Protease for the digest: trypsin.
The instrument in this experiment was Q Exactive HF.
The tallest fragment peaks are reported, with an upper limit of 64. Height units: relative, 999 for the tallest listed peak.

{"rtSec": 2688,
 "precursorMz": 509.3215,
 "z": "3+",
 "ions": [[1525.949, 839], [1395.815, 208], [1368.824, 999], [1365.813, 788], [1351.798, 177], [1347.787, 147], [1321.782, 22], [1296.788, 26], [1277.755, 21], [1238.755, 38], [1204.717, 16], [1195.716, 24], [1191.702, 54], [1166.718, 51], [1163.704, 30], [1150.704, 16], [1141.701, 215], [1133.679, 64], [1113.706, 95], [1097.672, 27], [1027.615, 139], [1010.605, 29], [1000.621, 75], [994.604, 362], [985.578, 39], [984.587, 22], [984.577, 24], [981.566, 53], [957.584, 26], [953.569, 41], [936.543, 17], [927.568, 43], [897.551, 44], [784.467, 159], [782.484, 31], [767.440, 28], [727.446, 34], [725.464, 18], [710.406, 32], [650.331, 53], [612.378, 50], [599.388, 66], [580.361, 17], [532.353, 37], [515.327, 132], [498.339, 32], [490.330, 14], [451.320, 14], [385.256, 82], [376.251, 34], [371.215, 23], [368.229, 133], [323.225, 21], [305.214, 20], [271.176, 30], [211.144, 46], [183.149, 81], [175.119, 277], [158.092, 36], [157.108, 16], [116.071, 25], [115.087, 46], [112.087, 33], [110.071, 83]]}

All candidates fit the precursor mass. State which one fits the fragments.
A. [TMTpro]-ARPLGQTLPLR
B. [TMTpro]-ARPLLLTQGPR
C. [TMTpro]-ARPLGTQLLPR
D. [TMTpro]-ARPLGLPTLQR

A, [TMTpro]-ARPLGQTLPLR. Compare the matched b and y ions: 14 for A, 8 for B, 11 for C and 8 for D.

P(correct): 0.99
Fragment ions:
  112.087 Imm-R-NH3
  157.108 y1-H2O
  158.092 y1-NH3
  175.119 y1
  271.176 y2-NH3
  305.214 whole tag
  368.229 y3-NH3
  376.251 b1
  385.256 y3
  498.339 y4
  515.327 b2-NH3
  532.353 b2
  599.388 y5
  612.378 b3-NH3
  725.464 b4-NH3
  727.446 y6
  767.440 y7-NH3
  782.484 b5-NH3
  784.467 y7
  897.551 y8
  927.568 b6
  994.604 y9
  1010.605 b7-H2O
  1113.706 a8
  1133.679 y10-NH3
  1141.701 b8
  1150.704 y10
  1238.755 b9
  1525.949 parent